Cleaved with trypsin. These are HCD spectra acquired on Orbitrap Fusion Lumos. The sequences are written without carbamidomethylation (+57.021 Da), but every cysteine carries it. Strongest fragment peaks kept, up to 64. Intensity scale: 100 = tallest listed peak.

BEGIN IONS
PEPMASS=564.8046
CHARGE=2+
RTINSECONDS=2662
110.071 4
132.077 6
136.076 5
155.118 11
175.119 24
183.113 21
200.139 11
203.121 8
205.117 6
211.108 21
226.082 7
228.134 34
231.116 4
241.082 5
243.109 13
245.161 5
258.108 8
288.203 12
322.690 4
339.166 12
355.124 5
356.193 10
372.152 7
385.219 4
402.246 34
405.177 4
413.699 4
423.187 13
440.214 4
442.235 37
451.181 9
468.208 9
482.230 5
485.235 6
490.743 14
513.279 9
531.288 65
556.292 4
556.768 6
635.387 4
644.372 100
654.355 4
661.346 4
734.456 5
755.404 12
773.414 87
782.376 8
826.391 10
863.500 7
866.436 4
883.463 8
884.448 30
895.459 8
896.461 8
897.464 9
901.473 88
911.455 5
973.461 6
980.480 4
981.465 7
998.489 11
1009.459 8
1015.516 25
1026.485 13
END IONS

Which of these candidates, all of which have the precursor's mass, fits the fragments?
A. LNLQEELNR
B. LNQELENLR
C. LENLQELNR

The answer is LNQELENLR, option B. Match counts for b and y ions: 6 for A, 12 for B and 4 for C.

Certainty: 99%
Peak annotations:
175.119 y1
200.139 a2
211.108 b2-17
228.134 b2
243.109 internal NQ
258.108 internal QE
288.203 y2
322.690 y5^2
339.166 b3-17
356.193 b3
372.152 internal NQE
385.219 y3-17
402.246 y3
442.235 y7-18^2
468.208 b4-17
485.235 b4
513.279 y4-18
531.288 y4
556.292 precursor-17^2
644.372 y5
755.404 y6-18
773.414 y6
883.463 y7-18
884.448 y7-17
901.473 y7
998.489 y8-17
1015.516 y8